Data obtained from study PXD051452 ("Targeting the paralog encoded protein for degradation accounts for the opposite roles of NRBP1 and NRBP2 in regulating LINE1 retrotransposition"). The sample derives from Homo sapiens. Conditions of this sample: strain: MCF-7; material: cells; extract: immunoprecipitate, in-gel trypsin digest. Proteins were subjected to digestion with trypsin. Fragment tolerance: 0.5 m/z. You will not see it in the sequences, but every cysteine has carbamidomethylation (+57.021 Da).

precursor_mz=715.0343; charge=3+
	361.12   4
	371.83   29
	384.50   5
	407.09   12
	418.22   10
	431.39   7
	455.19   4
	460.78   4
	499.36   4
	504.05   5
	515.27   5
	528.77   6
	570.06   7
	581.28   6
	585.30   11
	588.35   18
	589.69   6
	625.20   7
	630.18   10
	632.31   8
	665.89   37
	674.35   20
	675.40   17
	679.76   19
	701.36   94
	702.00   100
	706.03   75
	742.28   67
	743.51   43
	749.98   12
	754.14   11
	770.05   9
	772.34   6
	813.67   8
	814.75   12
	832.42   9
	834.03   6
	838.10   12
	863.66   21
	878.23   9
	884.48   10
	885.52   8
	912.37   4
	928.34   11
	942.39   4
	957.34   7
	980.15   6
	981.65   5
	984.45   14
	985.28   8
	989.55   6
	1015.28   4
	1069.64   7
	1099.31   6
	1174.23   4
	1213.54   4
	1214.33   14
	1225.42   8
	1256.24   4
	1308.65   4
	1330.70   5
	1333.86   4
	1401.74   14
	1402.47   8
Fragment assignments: y3 +GER at 361.12, y4 +G at 418.22, y6 +AV at 588.35, y8 +PG at 742.28, y8++ at 371.83, y10 +AA at 884.48, b11++ at 630.18, b12 +A at 1330.70, b12++ at 665.89, b13 +A at 1401.74, b13++ at 701.36, b14++ +P at 749.98, b17++ +GAV at 863.66, y5-H2O at 499.36
Likeliest peptide: AVVSQAW[Trp->Kynurenin]REEVAAPGAVGGER - outside chance, 35%
Measured neutral mass: 2142.081 Da